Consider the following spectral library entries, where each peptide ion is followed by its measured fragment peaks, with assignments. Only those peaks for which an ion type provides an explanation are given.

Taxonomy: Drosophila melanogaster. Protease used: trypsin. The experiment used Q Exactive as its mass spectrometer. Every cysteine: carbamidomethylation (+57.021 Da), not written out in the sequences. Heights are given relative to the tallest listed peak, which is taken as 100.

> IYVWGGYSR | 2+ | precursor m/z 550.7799
725.3343[100] y6; 249.1589[97] a2; 277.1537[86] b2; 824.4025[84] y7; 136.0753[67] Imm-Y; 86.0967[66] Imm-L/I; 539.2556[62] y5; 987.4665[21] y8;
159.0910[10] Imm-W; 482.2354[9] y4; 354.6574[9] y6-17^2; 235.1435[8] internal-YV-28; 175.1184[7] y1; 376.2232[7] b3; 258.1592[6] internal-VW-28; 286.1535[5] internal-VW;
708.3099[4] y6-17; 245.1237[4] y2-17; 522.2288[3] y5-17; 363.1711[3] y6^2; 263.1371[3] internal-YV; 408.1880[2] y3-17; 262.1499[2] y2; 807.3789[2] y7-17;
158.0918[2] y1-17; 301.1302[1] internal-WGG; 707.3264[1] y6-18; 465.2052[1] y4-17; 112.0868[1] Imm-R-17; 562.3006[1] b4; 278.1114[1] internal-GGY
Confidence in the match: high, 99%